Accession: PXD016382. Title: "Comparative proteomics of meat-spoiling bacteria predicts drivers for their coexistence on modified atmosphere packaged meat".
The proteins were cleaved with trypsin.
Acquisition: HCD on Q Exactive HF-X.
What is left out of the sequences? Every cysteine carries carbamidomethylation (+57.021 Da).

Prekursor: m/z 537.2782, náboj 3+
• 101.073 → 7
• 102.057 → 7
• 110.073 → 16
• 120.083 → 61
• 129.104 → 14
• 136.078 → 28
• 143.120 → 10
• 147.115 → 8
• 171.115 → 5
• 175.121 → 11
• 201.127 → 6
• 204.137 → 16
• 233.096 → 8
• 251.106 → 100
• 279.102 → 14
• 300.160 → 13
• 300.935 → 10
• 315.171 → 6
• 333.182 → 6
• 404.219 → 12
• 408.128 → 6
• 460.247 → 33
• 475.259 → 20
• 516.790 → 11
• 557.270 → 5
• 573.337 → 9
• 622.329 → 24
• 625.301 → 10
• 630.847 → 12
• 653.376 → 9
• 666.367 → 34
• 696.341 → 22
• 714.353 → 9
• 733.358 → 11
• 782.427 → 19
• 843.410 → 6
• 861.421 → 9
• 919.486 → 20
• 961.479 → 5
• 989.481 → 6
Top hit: DYADLLHEDLHIR
Confidence in the match: confident
Close rivals: nothing close
Molecular formula: C71H108N20O23 | Calculated monoisotopic mass: 1608.7896 Da | Mass error: +14.4 ppm | Matched intensity: 56% | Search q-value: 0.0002 | Protein match: Small ribosomal subunit protein uS3 (rpsC, A0A1D2KUI7) | Species: Brochothrix thermosphacta | Measured neutral mass: 1608.813 Da
Assignments:
• 101.073 → 7 [?]
• 102.057 → 7 [Imm-E]
• 110.073 → 16 [Imm-H]
• 120.083 → 61 [?]
• 129.104 → 14 [?]
• 136.078 → 28 [Imm-Y]
• 143.120 → 10 [?]
• 147.115 → 8 [?]
• 171.115 → 5 [?]
• 175.121 → 11 [y1]
• 201.127 → 6 [?]
• 204.137 → 16 [?]
• 233.096 → 8 [?]
• 251.106 → 100 [a2]
• 279.102 → 14 [b2]
• 300.160 → 13 [internal ADL]
• 300.935 → 10 [?]
• 315.171 → 6 [?]
• 333.182 → 6 [?]
• 404.219 → 12 [?]
• 408.128 → 6 [?]
• 460.247 → 33 [y7(2+)]
• 475.259 → 20 [?]
• 516.790 → 11 [y8(2+)]
• 557.270 → 5 [?]
• 573.337 → 9 [y9(2+)]
• 622.329 → 24 [y10-17(2+)]
• 625.301 → 10 [?]
• 630.847 → 12 [y10(2+)]
• 653.376 → 9 [y5]
• 666.367 → 34 [y11(2+)]
• 696.341 → 22 [?]
• 714.353 → 9 [?]
• 733.358 → 11 [?]
• 782.427 → 19 [y6]
• 843.410 → 6 [?]
• 861.421 → 9 [?]
• 919.486 → 20 [y7]
• 961.479 → 5 [?]
• 989.481 → 6 [?]